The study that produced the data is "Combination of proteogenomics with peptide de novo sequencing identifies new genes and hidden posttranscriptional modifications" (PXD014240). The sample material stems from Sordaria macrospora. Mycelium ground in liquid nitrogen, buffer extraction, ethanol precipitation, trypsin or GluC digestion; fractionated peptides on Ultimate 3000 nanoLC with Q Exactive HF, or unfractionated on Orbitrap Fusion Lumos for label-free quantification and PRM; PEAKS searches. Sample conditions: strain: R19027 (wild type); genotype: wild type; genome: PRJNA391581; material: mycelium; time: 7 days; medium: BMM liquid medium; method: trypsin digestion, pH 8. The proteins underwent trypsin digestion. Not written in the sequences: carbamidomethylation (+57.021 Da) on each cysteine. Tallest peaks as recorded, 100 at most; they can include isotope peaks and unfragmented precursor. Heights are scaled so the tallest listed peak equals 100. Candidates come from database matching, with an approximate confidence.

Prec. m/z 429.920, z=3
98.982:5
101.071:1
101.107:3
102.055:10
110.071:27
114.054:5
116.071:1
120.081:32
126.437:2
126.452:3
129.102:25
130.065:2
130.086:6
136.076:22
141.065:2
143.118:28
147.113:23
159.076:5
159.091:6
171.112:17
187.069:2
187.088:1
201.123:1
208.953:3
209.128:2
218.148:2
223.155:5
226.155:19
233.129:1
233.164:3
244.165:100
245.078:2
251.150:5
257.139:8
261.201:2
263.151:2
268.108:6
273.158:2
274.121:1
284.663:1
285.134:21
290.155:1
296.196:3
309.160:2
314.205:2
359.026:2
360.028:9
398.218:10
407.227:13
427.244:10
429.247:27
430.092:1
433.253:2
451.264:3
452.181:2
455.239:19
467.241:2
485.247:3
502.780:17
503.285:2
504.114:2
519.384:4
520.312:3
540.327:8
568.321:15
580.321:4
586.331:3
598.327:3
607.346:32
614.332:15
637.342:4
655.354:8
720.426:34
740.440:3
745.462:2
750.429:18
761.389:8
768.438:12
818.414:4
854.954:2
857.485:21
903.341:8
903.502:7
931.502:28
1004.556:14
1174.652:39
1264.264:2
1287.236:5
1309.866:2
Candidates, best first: {"IGIFHISLYPK": "99%"}
Modifications: none | Elemental formula: C64H98N14O14 | Order taken from the database: none
Labelled peaks: 101.107 immonium K, 110.071 immonium H, 120.081 immonium F, 129.102 y1-H2O, 130.086 y1-NH3, 136.076 immonium Y, 143.118 a2, 147.113 y1, 171.112 b2, 201.123 int. IS, 223.155 int. HI-CO, 226.155 y2-H2O, 244.165 y2, 251.150 int. HI, 257.139 int. FH-CO, 284.663 b5(2+), 285.134 int. FH, 296.196 int. ISL-H2O, 314.205 int. ISL, 398.218 int. IFH, 407.227 y3, 451.264 int. HISL, 455.239 int. GIFH, 485.247 int. FHIS, 502.780 y8(2+), 503.285 y8(2+)+i, 520.312 y4, 540.327 a5, 568.321 b5, 607.346 y5, 720.426 y6, 740.440 a7, 750.429 b7-H2O, 768.438 b7, 857.485 y7, 1004.556 y8, 1174.652 y10